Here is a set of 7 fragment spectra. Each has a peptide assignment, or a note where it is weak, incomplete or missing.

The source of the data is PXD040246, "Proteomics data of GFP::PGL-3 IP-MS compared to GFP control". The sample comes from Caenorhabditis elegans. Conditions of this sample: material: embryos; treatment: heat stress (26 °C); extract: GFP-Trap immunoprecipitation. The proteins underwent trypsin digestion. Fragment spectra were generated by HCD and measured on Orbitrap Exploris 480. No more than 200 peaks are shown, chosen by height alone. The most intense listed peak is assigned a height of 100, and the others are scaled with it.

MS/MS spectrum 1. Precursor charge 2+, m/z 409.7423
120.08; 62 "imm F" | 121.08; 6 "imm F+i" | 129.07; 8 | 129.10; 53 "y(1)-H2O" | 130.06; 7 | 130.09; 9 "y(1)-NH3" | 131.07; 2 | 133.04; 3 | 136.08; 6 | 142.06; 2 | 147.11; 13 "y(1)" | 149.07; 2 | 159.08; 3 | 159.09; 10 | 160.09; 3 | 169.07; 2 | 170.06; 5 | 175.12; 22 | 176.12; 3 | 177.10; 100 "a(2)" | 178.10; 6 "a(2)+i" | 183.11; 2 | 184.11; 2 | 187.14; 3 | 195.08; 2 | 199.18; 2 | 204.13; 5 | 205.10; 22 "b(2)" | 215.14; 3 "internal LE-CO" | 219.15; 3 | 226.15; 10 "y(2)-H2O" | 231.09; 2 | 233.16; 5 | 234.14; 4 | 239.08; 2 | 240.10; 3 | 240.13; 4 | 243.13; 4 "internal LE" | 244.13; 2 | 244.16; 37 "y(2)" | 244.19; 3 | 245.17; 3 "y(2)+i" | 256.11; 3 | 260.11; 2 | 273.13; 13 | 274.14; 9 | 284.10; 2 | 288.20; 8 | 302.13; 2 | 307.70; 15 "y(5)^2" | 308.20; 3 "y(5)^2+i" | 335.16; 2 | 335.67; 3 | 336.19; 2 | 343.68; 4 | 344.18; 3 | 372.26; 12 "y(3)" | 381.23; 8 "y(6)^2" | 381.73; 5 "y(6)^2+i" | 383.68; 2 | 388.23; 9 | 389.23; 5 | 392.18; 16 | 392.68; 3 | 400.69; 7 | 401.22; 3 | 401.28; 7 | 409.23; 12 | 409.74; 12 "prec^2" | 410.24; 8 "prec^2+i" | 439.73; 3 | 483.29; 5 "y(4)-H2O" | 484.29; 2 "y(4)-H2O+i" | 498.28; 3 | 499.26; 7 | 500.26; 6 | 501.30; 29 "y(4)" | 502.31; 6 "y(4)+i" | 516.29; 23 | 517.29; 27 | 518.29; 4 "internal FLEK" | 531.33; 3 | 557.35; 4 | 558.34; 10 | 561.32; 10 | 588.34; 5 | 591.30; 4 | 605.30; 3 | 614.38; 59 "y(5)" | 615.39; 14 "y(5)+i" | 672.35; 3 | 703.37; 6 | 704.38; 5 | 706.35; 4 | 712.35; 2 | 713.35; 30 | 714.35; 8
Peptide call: GFLEKPK
Chance of being right: 95%
Other contenders: none found
Bond coverage: 6 of 6
Species: Caenorhabditis elegans

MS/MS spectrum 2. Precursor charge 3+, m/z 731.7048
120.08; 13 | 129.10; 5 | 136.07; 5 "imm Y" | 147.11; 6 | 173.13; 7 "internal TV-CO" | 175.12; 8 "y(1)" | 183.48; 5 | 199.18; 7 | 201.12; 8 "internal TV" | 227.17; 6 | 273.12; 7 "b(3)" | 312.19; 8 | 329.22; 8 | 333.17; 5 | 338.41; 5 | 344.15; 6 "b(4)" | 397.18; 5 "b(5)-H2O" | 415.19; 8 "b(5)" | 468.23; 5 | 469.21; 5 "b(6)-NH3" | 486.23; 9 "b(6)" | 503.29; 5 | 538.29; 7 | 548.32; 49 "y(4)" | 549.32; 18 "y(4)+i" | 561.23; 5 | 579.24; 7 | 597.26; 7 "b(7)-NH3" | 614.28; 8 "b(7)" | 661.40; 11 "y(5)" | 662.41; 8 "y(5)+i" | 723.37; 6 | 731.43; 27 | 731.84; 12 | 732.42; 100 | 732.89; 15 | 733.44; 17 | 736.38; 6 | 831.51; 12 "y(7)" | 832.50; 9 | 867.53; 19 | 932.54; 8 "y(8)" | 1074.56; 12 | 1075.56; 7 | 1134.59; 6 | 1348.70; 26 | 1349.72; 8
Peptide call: GTNAAAQSM[+15.9949]LGQDTVAIPYLR
Chance of being right: 99%
Other contenders: none found
Bond coverage: 10 of 20
Species: Caenorhabditis elegans

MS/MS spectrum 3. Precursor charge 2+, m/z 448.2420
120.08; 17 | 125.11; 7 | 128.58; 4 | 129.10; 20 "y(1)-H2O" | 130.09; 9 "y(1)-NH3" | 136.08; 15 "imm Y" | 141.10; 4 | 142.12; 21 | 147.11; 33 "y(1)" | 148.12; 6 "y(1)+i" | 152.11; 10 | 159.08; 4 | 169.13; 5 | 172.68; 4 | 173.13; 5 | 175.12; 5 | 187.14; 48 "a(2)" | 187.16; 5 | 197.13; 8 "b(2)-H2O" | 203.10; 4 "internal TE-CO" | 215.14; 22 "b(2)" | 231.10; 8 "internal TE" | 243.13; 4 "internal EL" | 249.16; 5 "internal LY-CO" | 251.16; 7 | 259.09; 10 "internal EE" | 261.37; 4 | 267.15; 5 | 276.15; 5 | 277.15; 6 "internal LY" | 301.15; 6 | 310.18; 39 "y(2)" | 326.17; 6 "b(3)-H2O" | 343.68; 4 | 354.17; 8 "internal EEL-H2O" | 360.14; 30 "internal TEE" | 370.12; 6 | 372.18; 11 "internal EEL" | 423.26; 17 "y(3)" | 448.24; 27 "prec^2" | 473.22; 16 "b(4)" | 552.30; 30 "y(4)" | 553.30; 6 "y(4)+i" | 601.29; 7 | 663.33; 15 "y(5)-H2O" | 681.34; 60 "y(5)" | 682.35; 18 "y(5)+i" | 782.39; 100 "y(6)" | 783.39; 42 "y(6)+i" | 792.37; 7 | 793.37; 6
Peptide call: LTEELYK
Chance of being right: 98%
Other contenders: none found
Bond coverage: 6 of 6

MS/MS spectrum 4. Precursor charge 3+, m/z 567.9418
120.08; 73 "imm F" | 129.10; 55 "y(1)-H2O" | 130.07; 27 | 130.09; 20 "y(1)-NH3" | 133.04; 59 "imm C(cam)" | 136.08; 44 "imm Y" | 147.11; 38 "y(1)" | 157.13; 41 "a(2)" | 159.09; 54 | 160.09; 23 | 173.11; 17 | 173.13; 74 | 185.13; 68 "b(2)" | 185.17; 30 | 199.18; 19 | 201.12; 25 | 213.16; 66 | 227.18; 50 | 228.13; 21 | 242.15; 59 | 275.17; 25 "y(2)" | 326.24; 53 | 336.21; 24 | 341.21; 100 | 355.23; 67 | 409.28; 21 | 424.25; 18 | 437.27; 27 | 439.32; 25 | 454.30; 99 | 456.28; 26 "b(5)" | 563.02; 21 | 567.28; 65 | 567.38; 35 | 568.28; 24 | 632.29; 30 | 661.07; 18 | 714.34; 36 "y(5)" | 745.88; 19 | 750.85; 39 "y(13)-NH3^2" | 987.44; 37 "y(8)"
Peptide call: LAIASVC[+57.0215]GSEFYEQK
Chance of being right: 90%
Other contenders: none found
Bond coverage: 6 of 14
Species: Caenorhabditis elegans

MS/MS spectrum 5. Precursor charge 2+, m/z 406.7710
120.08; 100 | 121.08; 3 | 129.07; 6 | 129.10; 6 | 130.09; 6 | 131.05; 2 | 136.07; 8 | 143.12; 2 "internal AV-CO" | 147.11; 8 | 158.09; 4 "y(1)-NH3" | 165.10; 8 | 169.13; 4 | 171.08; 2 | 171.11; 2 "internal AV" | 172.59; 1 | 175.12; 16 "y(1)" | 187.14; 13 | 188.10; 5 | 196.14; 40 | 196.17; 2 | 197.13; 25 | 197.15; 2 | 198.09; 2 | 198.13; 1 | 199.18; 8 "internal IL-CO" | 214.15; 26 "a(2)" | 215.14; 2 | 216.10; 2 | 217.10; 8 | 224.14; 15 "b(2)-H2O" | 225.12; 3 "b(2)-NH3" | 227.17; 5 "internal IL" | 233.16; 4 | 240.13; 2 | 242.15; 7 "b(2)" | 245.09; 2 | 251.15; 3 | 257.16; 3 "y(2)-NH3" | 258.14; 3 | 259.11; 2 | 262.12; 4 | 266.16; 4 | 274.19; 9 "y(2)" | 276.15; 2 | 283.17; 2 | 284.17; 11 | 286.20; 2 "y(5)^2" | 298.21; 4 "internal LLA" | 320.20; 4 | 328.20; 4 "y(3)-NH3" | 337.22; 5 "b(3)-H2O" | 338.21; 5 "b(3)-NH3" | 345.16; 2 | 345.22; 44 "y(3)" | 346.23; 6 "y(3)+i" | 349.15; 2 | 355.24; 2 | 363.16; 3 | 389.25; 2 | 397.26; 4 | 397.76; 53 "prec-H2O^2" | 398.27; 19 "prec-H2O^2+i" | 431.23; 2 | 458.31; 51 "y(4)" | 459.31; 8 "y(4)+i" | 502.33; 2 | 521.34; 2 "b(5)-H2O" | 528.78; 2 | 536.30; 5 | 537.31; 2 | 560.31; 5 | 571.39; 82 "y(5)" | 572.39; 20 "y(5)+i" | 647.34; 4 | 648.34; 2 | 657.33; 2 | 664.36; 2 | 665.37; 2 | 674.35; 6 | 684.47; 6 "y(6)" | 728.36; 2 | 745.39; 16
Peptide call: QILLAVR
Chance of being right: 85%
Other contenders: QLLLAVR, 10%
I/L variants: identical fragment masses.
Bond coverage: 6 of 6

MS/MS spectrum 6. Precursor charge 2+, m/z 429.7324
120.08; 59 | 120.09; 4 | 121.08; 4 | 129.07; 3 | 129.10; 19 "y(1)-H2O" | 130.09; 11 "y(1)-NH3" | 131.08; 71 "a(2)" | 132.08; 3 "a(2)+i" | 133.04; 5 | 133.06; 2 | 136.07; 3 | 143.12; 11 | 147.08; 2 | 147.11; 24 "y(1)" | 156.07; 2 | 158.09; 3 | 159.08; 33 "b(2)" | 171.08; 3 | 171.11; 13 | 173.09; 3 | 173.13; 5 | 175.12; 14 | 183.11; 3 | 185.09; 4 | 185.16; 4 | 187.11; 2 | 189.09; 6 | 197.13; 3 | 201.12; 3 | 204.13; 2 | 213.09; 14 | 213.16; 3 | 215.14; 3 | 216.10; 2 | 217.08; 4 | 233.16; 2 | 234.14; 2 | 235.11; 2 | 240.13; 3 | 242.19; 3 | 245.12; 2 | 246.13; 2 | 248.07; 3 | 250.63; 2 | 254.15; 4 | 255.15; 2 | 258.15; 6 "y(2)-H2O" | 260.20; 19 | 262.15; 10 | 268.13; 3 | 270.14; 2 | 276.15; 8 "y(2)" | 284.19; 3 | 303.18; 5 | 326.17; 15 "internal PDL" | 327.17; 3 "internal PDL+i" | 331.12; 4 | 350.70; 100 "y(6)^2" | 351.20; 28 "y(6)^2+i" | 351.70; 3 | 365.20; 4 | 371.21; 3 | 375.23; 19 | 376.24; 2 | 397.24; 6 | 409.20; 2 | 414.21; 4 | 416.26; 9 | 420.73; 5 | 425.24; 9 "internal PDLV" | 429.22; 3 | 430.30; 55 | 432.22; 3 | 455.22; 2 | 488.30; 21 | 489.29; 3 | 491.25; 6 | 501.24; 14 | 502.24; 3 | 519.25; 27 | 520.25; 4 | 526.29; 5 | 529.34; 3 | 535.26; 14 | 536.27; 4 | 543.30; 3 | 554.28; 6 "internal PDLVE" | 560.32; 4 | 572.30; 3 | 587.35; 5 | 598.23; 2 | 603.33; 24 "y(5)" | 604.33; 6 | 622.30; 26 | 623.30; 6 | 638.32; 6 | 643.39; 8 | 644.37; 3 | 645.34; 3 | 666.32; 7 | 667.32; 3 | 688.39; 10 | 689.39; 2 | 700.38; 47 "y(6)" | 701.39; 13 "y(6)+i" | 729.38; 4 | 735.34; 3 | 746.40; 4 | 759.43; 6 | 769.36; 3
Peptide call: SAPDLVEK
Chance of being right: 70%
Other contenders: none found

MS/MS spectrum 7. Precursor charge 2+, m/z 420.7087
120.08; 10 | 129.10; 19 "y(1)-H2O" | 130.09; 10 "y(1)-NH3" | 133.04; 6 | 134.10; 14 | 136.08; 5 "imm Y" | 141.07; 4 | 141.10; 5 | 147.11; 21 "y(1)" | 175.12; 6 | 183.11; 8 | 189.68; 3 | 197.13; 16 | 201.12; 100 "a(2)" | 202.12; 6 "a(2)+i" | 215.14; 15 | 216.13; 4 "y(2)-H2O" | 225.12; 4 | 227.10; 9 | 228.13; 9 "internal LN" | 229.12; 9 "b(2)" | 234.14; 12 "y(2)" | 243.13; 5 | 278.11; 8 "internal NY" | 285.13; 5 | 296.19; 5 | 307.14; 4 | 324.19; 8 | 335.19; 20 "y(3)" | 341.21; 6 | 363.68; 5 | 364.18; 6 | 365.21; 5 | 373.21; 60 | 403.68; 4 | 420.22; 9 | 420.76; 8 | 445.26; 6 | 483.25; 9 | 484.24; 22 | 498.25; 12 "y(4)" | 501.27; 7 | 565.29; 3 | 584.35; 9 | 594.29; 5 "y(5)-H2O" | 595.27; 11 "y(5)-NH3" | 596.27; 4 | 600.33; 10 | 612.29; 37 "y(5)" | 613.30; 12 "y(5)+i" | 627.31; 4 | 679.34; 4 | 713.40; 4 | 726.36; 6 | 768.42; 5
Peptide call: DLNYTSK
Chance of being right: 90%
Other contenders: none found
Bond coverage: 5 of 6
Species: Caenorhabditis elegans